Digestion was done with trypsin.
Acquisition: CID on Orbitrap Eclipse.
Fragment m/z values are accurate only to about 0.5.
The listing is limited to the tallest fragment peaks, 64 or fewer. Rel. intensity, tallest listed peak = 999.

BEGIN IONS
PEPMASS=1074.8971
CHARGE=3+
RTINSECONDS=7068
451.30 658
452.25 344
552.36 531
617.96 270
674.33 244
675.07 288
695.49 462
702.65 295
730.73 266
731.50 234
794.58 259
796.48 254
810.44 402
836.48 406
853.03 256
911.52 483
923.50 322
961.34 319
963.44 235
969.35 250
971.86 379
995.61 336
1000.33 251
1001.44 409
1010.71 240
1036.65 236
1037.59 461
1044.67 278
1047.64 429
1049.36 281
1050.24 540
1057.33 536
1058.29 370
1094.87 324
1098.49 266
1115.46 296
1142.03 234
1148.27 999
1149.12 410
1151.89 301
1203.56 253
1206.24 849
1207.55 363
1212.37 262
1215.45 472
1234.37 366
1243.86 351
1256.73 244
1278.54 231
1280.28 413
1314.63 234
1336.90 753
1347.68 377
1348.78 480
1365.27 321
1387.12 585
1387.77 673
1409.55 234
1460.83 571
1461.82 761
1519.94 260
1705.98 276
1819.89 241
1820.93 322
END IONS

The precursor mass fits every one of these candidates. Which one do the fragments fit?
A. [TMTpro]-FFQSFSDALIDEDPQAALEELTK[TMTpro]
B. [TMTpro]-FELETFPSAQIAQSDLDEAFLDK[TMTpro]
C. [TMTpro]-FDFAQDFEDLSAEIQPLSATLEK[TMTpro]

Answer: A ([TMTpro]-FFQSFSDALIDEDPQAALEELTK[TMTpro]). Totals of matched b and y ions: 12 for A, 3 for B and 6 for C.

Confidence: 99%
Peak annotations:
1206.24,b19-H2O^2
451.30,y1
1387.12,b22^2
1460.83,b10
552.36,y2
1215.45,b19^2
1347.68,b9
1820.93,b13 M+1
923.50,y5
961.34,b5
702.65,y10^2
1049.36,b16-H2O^2
617.96,b8^2
794.58,y4
853.03,b12^2
796.48,b4-H2O
674.33,b9^2
1819.89,b13
1036.65,y6
1142.03,b18-H2O^2 or b18-NH3^2